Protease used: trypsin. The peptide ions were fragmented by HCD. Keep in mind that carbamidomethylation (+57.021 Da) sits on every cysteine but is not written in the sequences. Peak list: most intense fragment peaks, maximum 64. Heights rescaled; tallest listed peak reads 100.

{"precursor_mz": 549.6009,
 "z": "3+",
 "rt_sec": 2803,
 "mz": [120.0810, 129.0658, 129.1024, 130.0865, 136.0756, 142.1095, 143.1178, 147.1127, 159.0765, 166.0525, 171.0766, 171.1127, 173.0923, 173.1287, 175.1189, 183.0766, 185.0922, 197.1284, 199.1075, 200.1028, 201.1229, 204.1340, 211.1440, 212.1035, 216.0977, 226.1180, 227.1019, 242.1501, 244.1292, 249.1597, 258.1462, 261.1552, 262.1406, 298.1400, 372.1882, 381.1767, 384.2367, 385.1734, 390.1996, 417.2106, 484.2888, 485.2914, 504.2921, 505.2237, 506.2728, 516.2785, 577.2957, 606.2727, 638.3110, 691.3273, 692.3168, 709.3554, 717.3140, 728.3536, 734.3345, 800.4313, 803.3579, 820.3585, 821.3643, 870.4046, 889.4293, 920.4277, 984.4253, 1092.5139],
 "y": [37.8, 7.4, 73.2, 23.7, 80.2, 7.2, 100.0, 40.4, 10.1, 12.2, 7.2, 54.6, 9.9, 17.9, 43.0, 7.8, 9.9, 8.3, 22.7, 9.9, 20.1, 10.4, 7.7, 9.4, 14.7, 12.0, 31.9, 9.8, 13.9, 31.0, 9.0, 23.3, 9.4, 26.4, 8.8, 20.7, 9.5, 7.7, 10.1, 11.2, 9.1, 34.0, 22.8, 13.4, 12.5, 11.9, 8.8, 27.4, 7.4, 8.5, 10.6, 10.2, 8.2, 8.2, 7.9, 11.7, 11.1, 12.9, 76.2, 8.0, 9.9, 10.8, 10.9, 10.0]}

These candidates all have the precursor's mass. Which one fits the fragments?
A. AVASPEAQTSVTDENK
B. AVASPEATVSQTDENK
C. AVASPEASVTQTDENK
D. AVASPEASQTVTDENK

The peptide is AVASPEATVSQTDENK (B).

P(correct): 0.99
Identified fragments:
y1-H2O 129.1024
y1-NH3 130.0865
a2 143.1178
y1 147.1127
b2 171.1127
b3 242.1501
y2-NH3 244.1292
internal VAS 258.1462
y2 261.1552
internal PEA 298.1400
y3-H2O 372.1882
internal ASPE 385.1734
y3 390.1996
y4 505.2237
y5 606.2727
b8-H2O 709.3554
y6 734.3345
y7-H2O 803.3579
y7 821.3643
y8 920.4277
y10 1092.5139